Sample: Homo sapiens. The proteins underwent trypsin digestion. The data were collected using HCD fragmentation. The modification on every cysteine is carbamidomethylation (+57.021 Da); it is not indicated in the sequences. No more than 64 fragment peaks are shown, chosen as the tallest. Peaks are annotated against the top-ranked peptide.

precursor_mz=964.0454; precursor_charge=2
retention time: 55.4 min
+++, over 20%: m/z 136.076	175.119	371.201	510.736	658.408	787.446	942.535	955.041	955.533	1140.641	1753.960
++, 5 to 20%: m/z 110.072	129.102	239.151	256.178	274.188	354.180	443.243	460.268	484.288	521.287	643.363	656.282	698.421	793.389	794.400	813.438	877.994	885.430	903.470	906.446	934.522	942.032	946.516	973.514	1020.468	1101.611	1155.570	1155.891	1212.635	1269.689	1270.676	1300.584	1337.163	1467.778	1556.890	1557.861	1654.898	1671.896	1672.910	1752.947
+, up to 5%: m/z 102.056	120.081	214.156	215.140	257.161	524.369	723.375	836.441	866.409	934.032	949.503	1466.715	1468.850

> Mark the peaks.
102.06: immonium E, 175.12: y1+, 215.14: int. LT, 239.15: b2-NH3+, 256.18: b2+, 257.16: y2-NH3+, 274.19: y2+, 354.18: b3-NH3+, 371.20: b3+, 443.24: y3-NH3+, 460.27: y3+, 484.29: b4+, 658.41: y5+, 698.42: b6+, 787.45: y6+, 955.04: precursor-H2O++, 955.53: precursor-NH3++, 973.51: y8+, 1101.61: y9+, 1140.64: b10+, 1212.64: y10-NH3+, 1269.69: b11+, 1556.89: y13+, 1654.90: y14-NH3+, 1671.90: y14+, 1752.95: b15+, 1753.96: b15+ isotope

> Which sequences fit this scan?
VRDLTIQKADEVVWVR (99%)

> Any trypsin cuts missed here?
Cleavage did not occur after R2 and K8; the total is 2.

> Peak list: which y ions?
y1, y2, y3, y5, y6, y8, y9, y13 and y14.

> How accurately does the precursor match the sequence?
From the calculated m/z, 964.0416, an error of +3.9 ppm follows.

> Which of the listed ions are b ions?
b2, b3, b4, b6, b10, b11 and b15.